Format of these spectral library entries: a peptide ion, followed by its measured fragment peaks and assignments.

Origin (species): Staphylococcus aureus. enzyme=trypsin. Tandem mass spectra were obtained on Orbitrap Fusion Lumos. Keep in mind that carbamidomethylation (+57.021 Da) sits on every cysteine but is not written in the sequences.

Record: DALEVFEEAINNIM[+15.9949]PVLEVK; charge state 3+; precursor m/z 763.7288
120.076 8
147.113 7 y(1)
157.134 3 int(AL-CO)
159.076 11 a(2)
169.134 4 int(PV-CO)
180.102 4
185.128 3 int(AL)
187.071 24 b(2)
197.128 4 int(PV)
201.087 3 int(EA)
201.123 3 int(EV-CO)
215.139 3 int(LE-CO)
219.149 3 int(VF-CO)
228.134 4 int(IN)
229.093 6 int(NN)
229.118 4 int(EV)
243.134 22 int(LE)
246.181 14 y(2)
247.144 4 int(VF)
249.124 7 int(FE-CO)
255.134 6
259.093 4 int(EE)
272.160 3 a(3)
277.119 16 int(FE)
300.156 31 b(3)
310.213 5 int(PVL)
312.119 3 int(EEA-H2O)
314.173 5 int(ALE)
325.151 3
330.130 8 int(EEA)
342.170 6
342.205 5 int(LEV)
342.719 3 y(6)++
344.162 4 int(M[+15.9949]PV)
357.214 10 y(3)-H2O
375.224 10 y(3)
376.186 4 int(EVF)
401.205 6 a(4)
406.161 14 int(FEE)
411.188 3 b(4)-H2O
429.199 38 b(4)
439.255 19 int(PVLE)
457.247 4 int(IM[+15.9949]PV)
477.200 14 int(FEEA)
483.246 3
488.309 20 y(4)
489.214 5 int(NNIM[+15.9949])
500.271 3 a(5)
505.230 5 int(EVFE)
522.293 5
528.268 14 b(5)
531.248 3
538.324 10 int(PVLEV)
576.267 7
586.290 7
587.378 4 y(5)
590.283 4
621.359 3
634.272 3
675.335 6 b(6)
684.430 100 y(6)
687.299 3
689.349 4
705.311 7
767.467 36 y(7)-CH4SO
786.364 3 b(7)-H2O
801.345 5
804.379 6 b(7)
813.445 6
818.383 9
831.465 62 y(7)
841.450 5
880.552 11 y(8)-CH4SO
915.417 3 b(8)-H2O
917.438 3
931.455 4
933.421 9 b(8)
944.549 17 y(8)
954.531 3
986.449 3 b(9)-H2O
994.593 11 y(9)-CH4SO
1004.458 15 b(9)
1041.562 3 y(9)-NH3
1058.590 17 y(9)
1091.609 8
1108.634 27 y(10)-CH4SO
1117.542 3 b(10)
1119.602 3
1155.607 8 y(10)-NH3
1172.633 35 y(10)
1183.601 6
1204.693 3
1221.719 9 y(11)-CH4SO
1268.688 3 y(11)-NH3
1285.719 11 y(11)
1292.752 7 y(12)-CH4SO
1296.684 3
1345.628 4 b(12)
1356.751 8 y(12)
1485.794 4 y(13)
Match confidence: very high